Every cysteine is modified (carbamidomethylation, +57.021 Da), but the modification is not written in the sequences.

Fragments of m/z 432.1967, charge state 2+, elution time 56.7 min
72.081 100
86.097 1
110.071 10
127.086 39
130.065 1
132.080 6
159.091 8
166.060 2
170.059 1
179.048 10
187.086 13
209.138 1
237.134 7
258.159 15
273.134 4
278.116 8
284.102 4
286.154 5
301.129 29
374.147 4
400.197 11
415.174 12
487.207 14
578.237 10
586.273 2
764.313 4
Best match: VWYHVC (0.99)
Modified residues: only the fixed ones | Molecular formula: C41H54N10O9S | Calculated monoisotopic mass: 862.3796 Da | Bonds covered: 5 of 5 | Protein match: ATP-dependent RNA helicase DDX1 (DDX1, Q92499) | Position in protein: 626-631 | Species: Homo sapiens | Measured neutral mass: 862.379 Da
Peak annotations: 72.081 V immonium | 301.129 internal-YH | 258.159 a2 | 487.207 internal-WYH | 415.174 y3 | 400.197 internal-YHV | 110.071 H immonium | 179.048 y1 | 578.237 y4 | 278.116 y2 | 159.091 W immonium | 237.134 internal-HV | 286.154 b2 | 764.313 y5 | 273.134 internal-YH-CO | 586.273 b4 | 209.138 internal-HV-CO

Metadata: The sample was taken from Homo sapiens. Note that fragmentation was by HCD.